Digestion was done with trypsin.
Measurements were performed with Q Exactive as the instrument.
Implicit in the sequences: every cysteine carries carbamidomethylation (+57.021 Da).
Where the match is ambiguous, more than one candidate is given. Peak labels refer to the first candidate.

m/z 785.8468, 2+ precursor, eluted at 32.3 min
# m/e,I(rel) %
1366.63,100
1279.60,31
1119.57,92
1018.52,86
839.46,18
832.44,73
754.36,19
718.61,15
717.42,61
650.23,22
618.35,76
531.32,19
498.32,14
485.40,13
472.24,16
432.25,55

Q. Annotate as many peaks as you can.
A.
432.25,y4+
531.32,y5+
618.35,y6+
717.42,y7+
832.44,y8+
1018.52,y9+
1119.57,y10+
1279.60,y11+
1366.63,y12+

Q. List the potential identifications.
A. GM(+15.99)SCTWDVSVAVDK - 0.99

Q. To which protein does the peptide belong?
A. (S)-ureidoglycine aminohydrolase cupin domain-containing protein (AN1_LOCUS17616, A0A654FMZ3), residues 118 to 131 (other genes whose proteins hold it: 3).

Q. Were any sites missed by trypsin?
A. No missed sites.

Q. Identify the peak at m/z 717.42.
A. The ion at m/z 717.42 is y7+, corresponding to the last 7 residues (VSVAVDK), charge 1+.